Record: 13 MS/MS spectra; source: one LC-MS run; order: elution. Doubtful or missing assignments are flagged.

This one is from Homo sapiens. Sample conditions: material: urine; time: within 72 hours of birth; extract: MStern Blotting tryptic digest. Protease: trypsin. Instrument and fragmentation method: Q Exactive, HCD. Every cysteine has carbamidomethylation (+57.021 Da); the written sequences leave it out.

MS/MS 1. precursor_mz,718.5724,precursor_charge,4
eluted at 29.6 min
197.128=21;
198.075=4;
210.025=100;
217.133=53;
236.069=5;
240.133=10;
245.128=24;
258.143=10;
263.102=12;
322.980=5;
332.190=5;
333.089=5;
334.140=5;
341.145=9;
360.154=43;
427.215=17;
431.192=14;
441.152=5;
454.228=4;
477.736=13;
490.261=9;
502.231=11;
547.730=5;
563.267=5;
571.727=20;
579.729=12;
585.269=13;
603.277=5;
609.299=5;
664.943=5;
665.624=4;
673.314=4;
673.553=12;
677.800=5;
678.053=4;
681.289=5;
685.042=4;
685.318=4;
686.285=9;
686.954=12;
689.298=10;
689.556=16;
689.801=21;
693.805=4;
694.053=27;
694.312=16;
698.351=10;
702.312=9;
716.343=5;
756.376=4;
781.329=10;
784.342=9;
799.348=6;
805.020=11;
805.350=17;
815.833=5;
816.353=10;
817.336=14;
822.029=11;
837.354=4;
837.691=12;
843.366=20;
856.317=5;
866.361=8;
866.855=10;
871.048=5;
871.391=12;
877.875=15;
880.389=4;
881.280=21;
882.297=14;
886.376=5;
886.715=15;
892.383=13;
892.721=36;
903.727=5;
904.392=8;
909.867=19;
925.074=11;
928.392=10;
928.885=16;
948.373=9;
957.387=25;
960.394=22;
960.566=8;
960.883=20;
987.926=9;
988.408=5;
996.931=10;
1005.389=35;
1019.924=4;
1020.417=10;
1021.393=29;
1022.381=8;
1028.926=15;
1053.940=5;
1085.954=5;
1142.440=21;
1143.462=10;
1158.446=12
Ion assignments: 197.13: b2 | 258.14: y2-NH3 | 332.19: y3 | 334.14: internal FDA | 360.15: internal PFD | 431.19: internal PFDA | 441.15: internal HGMD | 490.26: y5 | 502.23: internal PFDAA | 571.73: y11(2+) | 603.28: internal PFDAAT | 686.29: y20(3+) | 693.81: y27(4+) | 702.31: y7 | 781.33: y23(3+) | 805.02: y24(3+) | 805.35: y24(3+) isotope | 815.83: y16(2+) | 817.34: y8 | 843.37: y25(3+) | 866.36: y17(2+) | 866.86: y17(2+) isotope | 877.88: y18-CH4SO(2+) | 892.38: y26(3+) | 892.72: y26(3+) isotope | 909.87: y18(2+) | 928.39: y19-CH4SO(2+) | 928.89: y19-CH4SO(2+) isotope | 948.37: y9 | 960.39: y19(2+) | 996.93: y20-CH4SO(2+) | 1005.39: y10 | 1019.92: y20-H2O(2+) | 1020.42: y20-NH3(2+) | 1028.93: y20(2+) | 1142.44: y11
Assignment: VPFDAATLHTSTAM(+15.99)AAQHGMDD(-18.01)DGTGQK
Assignment confidence: unlikely, 35%
Could also be: VPFDAATLHTSTAM(+15.99)AAQHGMDDD(-18.01)GTGQK (unlikely, 35%); VPFDAATLHTSTAM(+15.99)AAQHGMD(-18.01)DDGTGQK (unlikely, 15%); other (unlikely, 15%)
From protein: Gelsolin (GSN, P06396)

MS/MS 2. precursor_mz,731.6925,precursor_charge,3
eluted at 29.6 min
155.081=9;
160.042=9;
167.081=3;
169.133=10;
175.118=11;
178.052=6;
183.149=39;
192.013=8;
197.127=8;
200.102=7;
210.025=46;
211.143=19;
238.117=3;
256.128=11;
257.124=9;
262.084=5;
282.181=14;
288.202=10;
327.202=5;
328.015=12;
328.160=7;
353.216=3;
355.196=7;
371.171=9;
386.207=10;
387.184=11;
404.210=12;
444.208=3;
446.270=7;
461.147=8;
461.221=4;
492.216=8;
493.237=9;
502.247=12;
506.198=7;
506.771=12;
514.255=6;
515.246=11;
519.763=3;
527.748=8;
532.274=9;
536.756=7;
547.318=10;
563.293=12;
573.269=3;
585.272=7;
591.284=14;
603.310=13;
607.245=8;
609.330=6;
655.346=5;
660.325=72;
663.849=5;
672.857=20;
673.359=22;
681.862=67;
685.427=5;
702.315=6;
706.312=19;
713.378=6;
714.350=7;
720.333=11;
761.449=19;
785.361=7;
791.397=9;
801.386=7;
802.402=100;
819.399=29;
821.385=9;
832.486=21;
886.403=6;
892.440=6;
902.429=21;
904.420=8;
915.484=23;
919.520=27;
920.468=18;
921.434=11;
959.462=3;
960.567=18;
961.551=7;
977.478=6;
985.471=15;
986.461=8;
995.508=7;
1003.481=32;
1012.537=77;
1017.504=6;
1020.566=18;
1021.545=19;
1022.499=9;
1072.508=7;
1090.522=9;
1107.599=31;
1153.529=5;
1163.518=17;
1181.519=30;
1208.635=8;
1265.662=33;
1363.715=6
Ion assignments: 200.10: internal AAG | 257.12: internal GAQ | 282.18: internal PLA | 328.16: internal AQQ | 353.22: internal PLAA | 371.17: internal CPL | 386.21: y3-H2O | 387.18: y3-NH3 | 404.21: y3 | 492.22: b5 | 502.25: b10-H2O(2+) | 506.77: y10(2+) | 514.26: y4-H2O | 515.25: y4-NH3 | 532.27: y4 | 563.29: a6 | 573.27: b6-H2O | 591.28: b6 | 603.31: y5 | 660.33: y6 | 706.31: b7 | 791.40: a8 | 801.39: b8-H2O | 802.40: y8 | 819.40: b8 | 902.43: b9-H2O | 915.48: y9 | 959.46: b19(2+) | 995.51: y10-NH3 | 1003.48: b10-H2O | 1012.54: y10 | 1153.53: a11 | 1163.52: b11-H2O | 1181.52: b11
Assignment: VTGD(-18.01)HVDLTTCPLAAGAQQEK
Assignment confidence: possible, 60%
Could also be: VT(-18.01)GDHVDLTTCPLAAGAQQEK (unlikely, 25%); other (unlikely, 15%)
From protein: Cystatin-M (CST6, Q15828)

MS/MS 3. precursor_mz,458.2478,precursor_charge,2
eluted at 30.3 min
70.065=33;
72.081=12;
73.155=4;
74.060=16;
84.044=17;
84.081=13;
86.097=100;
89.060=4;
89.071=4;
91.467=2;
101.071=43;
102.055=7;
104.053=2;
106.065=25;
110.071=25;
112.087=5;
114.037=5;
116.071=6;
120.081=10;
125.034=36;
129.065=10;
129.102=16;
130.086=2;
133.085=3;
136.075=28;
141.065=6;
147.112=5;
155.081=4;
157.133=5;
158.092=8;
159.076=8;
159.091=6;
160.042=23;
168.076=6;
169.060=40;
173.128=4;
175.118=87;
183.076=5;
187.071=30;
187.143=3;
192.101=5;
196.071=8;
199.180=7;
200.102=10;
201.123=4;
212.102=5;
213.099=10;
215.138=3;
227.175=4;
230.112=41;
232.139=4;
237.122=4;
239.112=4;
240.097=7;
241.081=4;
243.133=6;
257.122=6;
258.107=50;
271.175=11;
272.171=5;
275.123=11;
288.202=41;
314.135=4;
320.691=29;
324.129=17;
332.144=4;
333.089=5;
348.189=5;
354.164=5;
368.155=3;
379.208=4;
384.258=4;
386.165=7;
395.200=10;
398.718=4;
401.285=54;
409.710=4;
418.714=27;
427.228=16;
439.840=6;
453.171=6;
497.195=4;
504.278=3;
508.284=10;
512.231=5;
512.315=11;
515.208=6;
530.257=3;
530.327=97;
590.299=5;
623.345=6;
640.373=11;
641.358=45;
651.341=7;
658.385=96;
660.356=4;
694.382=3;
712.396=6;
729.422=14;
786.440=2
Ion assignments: 74.06: imm(T) | 84.04: imm(E-H2O) | 86.10: imm(L/I) | 101.07: imm(Q) | 102.06: a1 | 112.09: imm(R-NH3) | 129.07: internal GA | 158.09: y1-NH3 | 159.08: a2 | 169.06: b2-H2O | 175.12: y1 | 187.07: b2 | 199.18: internal LL-CO | 200.10: internal AQ | 215.14: internal EL-CO | 227.18: internal LL | 230.11: a3 | 240.10: b3-H2O | 243.13: internal EL | 257.12: internal GAQ | 258.11: b3 | 271.18: y2-NH3 | 288.20: y2 | 320.69: y5-H2O(2+) | 368.16: b4-H2O | 384.26: y3-NH3 | 386.17: b4 | 401.29: y3 | 497.20: b5-H2O | 512.32: y4-H2O | 515.21: b5 | 530.33: y4 | 640.37: y5-H2O | 641.36: y5-NH3 | 658.39: y5 | 712.40: y6-NH3 | 729.42: y6 | 786.44: y7
Assignment: (+27.99)-TGAQELLR
Assignment confidence: probable, 90%
Share of listed intensity explained: 64%
From protein: Gelsolin (GSN, P06396)

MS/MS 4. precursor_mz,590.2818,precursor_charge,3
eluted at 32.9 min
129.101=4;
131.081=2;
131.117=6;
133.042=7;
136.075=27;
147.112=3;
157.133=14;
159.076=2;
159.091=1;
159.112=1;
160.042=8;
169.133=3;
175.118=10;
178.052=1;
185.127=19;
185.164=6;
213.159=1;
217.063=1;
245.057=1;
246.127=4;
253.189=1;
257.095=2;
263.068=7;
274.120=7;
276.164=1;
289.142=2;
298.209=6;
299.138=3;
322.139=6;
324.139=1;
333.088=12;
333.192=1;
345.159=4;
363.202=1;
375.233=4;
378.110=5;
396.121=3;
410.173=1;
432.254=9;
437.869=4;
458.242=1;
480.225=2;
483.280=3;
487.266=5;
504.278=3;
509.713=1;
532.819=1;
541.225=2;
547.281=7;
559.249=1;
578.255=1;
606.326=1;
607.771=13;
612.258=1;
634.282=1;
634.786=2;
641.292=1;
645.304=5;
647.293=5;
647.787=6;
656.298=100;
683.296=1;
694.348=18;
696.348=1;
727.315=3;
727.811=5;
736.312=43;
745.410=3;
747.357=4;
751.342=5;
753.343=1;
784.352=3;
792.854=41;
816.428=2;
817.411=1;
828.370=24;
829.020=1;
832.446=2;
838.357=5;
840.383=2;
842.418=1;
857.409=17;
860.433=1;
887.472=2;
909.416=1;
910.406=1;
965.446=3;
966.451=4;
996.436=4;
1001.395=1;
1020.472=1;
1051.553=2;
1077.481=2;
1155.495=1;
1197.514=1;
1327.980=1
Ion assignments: none made
Assignment: not identified

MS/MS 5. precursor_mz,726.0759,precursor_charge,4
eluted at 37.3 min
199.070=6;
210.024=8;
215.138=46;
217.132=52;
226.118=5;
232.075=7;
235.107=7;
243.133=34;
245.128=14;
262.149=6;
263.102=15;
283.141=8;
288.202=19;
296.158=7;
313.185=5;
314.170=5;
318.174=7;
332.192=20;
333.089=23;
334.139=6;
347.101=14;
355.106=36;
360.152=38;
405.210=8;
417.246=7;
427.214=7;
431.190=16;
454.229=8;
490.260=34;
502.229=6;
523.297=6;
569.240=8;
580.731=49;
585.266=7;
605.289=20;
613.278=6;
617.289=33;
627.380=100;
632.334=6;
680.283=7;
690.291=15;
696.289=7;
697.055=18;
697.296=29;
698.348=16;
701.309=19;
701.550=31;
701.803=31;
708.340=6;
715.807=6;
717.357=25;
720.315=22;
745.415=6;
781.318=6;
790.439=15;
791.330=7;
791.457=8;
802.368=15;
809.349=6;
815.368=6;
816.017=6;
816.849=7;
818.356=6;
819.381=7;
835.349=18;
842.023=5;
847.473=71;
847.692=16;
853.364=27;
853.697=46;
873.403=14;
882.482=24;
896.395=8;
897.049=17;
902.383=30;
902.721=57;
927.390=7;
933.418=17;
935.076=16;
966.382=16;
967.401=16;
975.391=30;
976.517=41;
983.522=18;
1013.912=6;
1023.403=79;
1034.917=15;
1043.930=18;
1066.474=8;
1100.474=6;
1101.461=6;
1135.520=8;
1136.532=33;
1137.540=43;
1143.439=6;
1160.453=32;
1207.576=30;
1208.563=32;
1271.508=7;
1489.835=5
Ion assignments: 332.19: y3 | 334.14: internal FDA | 360.15: internal PFD | 431.19: internal PFDA | 490.26: y5 | 502.23: internal PFDAA | 580.73: y11(2+) | 605.29: y6 | 680.28: y13(2+) | 696.29: y20(3+) | 701.31: y27(4+) | 715.81: y14(2+) | 720.32: y7 | 781.32: y15(2+) | 816.85: y16(2+) | 835.35: y8 | 853.36: y25(3+) | 853.70: y25(3+) isotope | 902.38: y26(3+) | 902.72: y26(3+) isotope | 966.38: y9 | 975.39: y19(2+) | 1023.40: y10 | 1034.92: y20-H2O(2+) | 1043.93: y20(2+) | 1100.47: y21(2+) | 1143.44: y11-NH3 | 1160.45: y11 | 1271.51: y12-NH3
Assignment: VPFDAATLHTS(+27.99)TAMAAQHGMDDDGTGQK
Assignment confidence: unlikely, 30%
Could also be: VPFDAATLHT(+27.99)STAMAAQHGMDDDGTGQK (unlikely, 30%); VPFDAATLHTST(+27.99)AMAAQHGMDDDGTGQK (unlikely, 30%); other (unlikely, 10%)
From protein: Gelsolin (GSN, P06396)

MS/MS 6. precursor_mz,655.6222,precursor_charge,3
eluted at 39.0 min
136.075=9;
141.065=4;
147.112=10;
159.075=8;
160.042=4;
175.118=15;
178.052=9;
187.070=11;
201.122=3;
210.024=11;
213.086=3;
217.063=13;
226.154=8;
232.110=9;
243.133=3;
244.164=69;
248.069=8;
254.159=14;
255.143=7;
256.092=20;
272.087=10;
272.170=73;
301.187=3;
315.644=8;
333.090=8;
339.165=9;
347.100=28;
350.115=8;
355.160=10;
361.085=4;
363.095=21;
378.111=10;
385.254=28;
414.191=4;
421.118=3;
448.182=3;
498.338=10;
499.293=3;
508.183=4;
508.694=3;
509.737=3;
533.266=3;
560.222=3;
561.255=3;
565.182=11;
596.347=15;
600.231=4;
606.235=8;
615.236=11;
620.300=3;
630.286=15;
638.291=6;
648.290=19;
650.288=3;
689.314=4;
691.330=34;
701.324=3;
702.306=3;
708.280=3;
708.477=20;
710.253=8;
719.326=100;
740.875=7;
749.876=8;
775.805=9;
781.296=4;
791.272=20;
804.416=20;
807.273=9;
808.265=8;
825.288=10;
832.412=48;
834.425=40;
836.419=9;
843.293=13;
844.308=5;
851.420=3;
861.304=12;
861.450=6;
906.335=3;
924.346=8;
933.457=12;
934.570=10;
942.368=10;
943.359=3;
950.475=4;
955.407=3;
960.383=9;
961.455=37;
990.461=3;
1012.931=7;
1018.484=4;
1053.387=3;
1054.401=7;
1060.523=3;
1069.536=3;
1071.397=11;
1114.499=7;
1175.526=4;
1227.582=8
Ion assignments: 141.07: b2-H2O | 147.11: y1 | 159.08: b2 | 226.15: y2-H2O | 244.16: y2 | 315.64: y6-H2O(2+) | 630.29: y6-H2O | 648.29: y6 | 1175.53: y11
Assignment: ASPVGSDSSSIPDDMGSEPK at M+2
Assignment confidence: unlikely, 35%
Could also be: other (likely, 65%)

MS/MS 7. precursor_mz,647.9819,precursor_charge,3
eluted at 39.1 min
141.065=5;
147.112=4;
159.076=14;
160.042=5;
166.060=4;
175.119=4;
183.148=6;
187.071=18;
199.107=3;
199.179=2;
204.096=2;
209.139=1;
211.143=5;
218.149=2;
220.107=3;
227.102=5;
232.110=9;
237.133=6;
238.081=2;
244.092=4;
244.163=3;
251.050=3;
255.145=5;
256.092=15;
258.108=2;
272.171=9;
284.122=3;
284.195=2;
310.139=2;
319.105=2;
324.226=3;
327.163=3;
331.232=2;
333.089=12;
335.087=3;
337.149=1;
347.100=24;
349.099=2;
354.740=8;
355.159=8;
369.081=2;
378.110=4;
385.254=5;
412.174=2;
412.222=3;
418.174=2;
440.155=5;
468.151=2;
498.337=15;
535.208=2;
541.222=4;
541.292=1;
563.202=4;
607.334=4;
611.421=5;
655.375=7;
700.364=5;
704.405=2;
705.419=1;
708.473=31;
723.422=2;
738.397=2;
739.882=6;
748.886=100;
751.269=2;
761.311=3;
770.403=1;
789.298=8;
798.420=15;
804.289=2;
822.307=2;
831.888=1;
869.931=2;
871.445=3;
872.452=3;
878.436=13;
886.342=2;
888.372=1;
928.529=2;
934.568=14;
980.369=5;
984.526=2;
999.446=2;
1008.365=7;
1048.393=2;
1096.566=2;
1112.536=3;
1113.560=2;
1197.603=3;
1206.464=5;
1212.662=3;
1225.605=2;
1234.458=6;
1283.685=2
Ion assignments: 159.08: a2 | 175.12: y1 | 183.15: internal PI-CO | 187.07: b2 | 199.11: internal PE-CO | 211.14: internal PI | 227.10: internal PE | 255.15: y2-NH3 | 258.11: internal EQ | 272.17: y2 | 284.12: internal PGE | 319.11: a3 | 324.23: internal PIL | 347.10: b3 | 354.74: y6(2+) | 385.25: y3 | 498.34: y4 | 563.20: internal PGEQE(+21.98) | 607.33: y10(2+) | 611.42: y5 | 700.36: y12(2+) | 708.47: y6 | 739.88: y13-H2O(2+) | 748.89: y13(2+) | 798.42: y14(2+) | 878.44: y15(2+) | 934.57: y8 | 980.37: a9 | 1008.37: b9 | 1206.46: a11 | 1234.46: b11
Assignment: GECVPGEQEPEPILIPR, carrying a sodium ion in place of a proton (+21.982 Da) at an undetermined site
Assignment confidence: probable, 90%
From protein: Protein AMBP (AMBP, P02760)

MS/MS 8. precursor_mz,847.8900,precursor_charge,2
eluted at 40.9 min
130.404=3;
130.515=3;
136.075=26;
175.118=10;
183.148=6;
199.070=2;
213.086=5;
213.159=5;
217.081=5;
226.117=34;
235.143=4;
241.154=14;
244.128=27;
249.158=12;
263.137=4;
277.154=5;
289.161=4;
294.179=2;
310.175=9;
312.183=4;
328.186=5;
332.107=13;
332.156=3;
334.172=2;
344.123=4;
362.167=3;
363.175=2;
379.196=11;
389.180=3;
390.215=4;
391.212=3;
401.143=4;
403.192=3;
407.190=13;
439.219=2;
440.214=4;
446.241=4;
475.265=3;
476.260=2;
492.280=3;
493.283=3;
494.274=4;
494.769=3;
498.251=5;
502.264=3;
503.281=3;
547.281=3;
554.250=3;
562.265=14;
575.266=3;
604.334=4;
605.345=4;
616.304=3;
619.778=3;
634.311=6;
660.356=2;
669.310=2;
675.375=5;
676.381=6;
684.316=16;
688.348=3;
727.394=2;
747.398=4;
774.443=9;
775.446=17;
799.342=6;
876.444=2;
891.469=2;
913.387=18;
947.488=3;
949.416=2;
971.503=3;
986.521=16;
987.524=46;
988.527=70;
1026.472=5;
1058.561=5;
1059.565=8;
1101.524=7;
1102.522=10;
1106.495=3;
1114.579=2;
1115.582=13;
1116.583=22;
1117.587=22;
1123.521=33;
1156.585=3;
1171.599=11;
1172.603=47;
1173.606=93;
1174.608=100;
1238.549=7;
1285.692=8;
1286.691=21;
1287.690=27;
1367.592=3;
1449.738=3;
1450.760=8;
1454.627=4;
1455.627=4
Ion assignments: 175.12: y1 | 213.16: a2 | 241.15: b2 | 310.18: b3-H2O | 328.19: b3 | 439.22: b4-H2O | 498.25: y3 | 562.27: y9(2+) | 619.78: y10(2+) | 669.31: b6 | 684.32: y5 | 799.34: y6 | 913.39: y7 | 1026.47: y8 | 1106.50: y9-NH3 | 1123.52: y9 | 1238.55: y10 | 1367.59: y11 | 1454.63: y12 | 1455.63: y12 isotope
Assignment: (+27.99)-LVSEDPINDGEWHR
Assignment confidence: probable, 85%
Could also be: other (unlikely, 15%)
Share of listed intensity explained: 16%
From protein: Basement membrane-specific heparan sulfate proteoglycan core protein (HSPG2, P98160)

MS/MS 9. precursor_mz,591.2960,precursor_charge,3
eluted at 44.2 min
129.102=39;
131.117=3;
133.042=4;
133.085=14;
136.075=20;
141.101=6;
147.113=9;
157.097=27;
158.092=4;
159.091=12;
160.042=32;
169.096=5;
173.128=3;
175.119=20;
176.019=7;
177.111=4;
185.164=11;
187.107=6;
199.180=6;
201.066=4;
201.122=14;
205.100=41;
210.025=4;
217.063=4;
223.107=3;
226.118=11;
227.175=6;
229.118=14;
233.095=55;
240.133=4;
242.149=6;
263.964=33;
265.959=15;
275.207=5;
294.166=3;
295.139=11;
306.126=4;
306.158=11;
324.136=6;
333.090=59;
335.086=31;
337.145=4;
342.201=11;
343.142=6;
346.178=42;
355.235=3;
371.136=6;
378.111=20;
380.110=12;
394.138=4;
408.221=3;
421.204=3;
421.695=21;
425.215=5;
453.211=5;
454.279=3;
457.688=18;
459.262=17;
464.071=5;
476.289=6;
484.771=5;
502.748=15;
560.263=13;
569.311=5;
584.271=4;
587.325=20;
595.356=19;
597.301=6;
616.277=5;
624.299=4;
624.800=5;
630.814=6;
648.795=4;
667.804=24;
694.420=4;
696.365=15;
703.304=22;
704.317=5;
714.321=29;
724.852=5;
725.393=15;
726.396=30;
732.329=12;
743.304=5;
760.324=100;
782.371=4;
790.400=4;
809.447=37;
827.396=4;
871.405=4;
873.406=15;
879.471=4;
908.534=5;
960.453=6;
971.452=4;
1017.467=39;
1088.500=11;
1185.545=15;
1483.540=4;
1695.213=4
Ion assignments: 136.08: imm(Y) | 158.09: y1-NH3 | 175.12: y1 | 205.10: a2 | 226.12: internal PAG | 233.10: b2 | 346.18: b3 | 355.24: internal LLQ | 453.21: y3 | 459.26: b4 | 569.31: b5-H2O | 584.27: y11-H2O(2+) | 587.33: b5 | 616.28: y4 | 648.80: y12-NH3(2+) | 703.30: y5 | 743.30: y6-NH3 | 760.32: y6 | 827.40: y15-NH3(2+) | 873.41: y7 | 960.45: y8 | 1017.47: y9 | 1088.50: y10 | 1185.55: y11
Assignment: TMLLQPAGSLGSYS(+27.99)YR
Assignment confidence: likely, 80%
Could also be: TMLLQPAGSLGS(+27.99)YSYR (unlikely, 5%); other (unlikely, 15%)
From protein: Prostaglandin-H2 D-isomerase (PTGDS, P41222)

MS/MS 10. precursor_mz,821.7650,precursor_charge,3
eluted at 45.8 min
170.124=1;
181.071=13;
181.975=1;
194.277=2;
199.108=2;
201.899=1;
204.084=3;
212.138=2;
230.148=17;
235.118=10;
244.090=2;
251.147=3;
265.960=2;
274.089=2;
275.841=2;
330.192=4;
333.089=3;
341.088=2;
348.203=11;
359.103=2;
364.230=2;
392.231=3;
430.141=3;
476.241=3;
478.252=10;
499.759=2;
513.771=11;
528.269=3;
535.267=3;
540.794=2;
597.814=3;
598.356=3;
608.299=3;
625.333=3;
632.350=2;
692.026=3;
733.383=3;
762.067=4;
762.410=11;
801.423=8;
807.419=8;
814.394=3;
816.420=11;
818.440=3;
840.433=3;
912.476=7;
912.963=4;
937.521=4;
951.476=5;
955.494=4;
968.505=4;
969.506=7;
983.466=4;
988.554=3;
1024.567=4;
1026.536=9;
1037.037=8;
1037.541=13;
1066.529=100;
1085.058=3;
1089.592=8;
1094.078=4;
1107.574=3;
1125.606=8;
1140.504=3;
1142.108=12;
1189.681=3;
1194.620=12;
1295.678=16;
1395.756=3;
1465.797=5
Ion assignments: none made
Assignment: unknown

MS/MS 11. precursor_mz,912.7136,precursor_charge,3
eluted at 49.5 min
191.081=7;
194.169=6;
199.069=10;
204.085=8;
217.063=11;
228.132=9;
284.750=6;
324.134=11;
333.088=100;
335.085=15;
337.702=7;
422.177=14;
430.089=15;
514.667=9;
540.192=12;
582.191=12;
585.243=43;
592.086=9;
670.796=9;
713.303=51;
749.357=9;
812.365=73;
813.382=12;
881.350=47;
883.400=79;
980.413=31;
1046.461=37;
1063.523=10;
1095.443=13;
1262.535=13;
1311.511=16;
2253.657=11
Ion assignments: 228.13: internal VQ | 422.18: y3 | 582.19: b5 | 585.24: y4 | 713.30: y5 | 812.37: y6 | 881.35: b7 | 883.40: y7 | 980.41: b8 | 1046.46: y8 | 1095.44: b9 | 1262.54: y10 | 1311.51: b11
Assignment: (+43.01)-GNDDHWIVDTDYDTYAVQYSCR
Assignment confidence: possible, 60%
Could also be: other (possible, 40%)

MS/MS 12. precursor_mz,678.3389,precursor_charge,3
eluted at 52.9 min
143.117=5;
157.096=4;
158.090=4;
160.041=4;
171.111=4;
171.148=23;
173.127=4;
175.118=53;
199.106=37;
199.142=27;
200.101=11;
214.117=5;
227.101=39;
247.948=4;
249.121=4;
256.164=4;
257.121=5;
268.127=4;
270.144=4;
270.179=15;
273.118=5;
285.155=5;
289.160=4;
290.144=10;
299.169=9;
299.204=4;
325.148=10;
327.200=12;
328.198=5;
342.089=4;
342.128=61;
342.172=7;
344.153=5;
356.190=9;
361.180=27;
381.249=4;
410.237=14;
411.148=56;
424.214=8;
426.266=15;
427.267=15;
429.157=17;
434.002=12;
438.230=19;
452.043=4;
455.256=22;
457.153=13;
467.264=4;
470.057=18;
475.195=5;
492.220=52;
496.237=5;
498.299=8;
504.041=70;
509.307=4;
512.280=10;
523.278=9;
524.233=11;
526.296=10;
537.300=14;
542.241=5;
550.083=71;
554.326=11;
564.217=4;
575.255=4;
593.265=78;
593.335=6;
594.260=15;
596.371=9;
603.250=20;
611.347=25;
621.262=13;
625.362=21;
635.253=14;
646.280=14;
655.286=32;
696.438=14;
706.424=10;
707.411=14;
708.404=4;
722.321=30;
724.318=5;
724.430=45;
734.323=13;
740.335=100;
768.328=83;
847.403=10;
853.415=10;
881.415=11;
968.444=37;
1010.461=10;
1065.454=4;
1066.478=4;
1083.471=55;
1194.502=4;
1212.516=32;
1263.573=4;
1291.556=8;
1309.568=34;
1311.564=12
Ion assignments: 143.12: internal VA-CO | 157.10: internal GV | 158.09: y1-NH3 | 171.11: internal VA | 171.15: a2 | 175.12: y1 | 199.11: internal PE-CO | 199.14: b2 | 200.10: internal AQ | 214.12: internal GVG | 227.10: internal PE | 249.12: internal FT | 257.12: internal AQG | 270.18: b3 | 273.12: y2-NH3 | 285.16: internal QGV | 290.14: y2 | 299.17: internal VAQ | 327.20: internal GVGI | 342.13: internal PED | 342.17: internal QGVG | 344.15: y3-NH3 | 356.19: internal VAQG | 361.18: y3 | 438.23: b5-NH3 | 455.26: b5 | 457.15: internal PEDS(+27.99) | 475.20: y4-NH3 | 492.22: y4 | 537.30: b6-NH3 | 542.24: y9(2+) | 554.33: b6 | 575.26: y5-H2O | 593.27: y5 | 593.34: b7-H2O | 611.35: b7 | 646.28: y11-H2O(2+) | 655.29: y11(2+) | 696.44: a8 | 706.42: b8-H2O | 722.32: y6-H2O | 724.43: b8 | 740.34: y6 | 853.42: y7 | 968.44: y8 | 1065.45: y9-H2O | 1083.47: y9 | 1194.50: y10-H2O | 1212.52: y10 | 1291.56: y11-H2O | 1309.57: y11
Assignment: VVAQGVGIPEDS(+27.99)IFTMADR
Assignment confidence: likely, 80%
Could also be: VVAQGVGIPEDSIFT(+27.99)MADR (unlikely, 10%); other (unlikely, 10%)
From protein: Protein AMBP (AMBP, P02760)

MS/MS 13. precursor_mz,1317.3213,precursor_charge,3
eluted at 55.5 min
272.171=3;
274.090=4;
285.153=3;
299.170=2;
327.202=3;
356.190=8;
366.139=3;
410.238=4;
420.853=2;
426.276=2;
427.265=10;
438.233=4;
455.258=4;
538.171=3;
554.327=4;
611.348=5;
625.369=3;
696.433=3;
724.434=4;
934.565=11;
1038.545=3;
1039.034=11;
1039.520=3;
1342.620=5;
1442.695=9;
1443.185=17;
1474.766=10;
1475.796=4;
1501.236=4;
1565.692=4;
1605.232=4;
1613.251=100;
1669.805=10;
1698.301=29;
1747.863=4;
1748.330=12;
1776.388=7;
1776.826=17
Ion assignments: 272.17: y2 | 285.15: internal QGV | 299.17: internal VAQ | 327.20: internal GVGI | 356.19: internal VAQG | 427.27: a5 | 438.23: b5-NH3 | 455.26: b5 | 554.33: b6 | 611.35: b7 | 696.43: a8 | 724.43: b8 | 934.57: y8 | 1443.19: y25(2+) | 1605.23: y28-NH3(2+) | 1748.33: y31(2+)
Assignment: VVAQGVGIPEDS(+27.99)IFTM(+15.99)ADRGECVPGEQEPEPILIPR
Assignment confidence: unlikely, 15%
Could also be: VVAQGVGIPEDSIFT(+27.99)M(+15.99)ADRGECVPGEQEPEPILIPR (unlikely, 15%); VVAQGVGIPEDS(+27.99)IFTMADRGECVP(+15.99)GEQEPEPILIPR (unlikely, 5%); other (likely, 65%)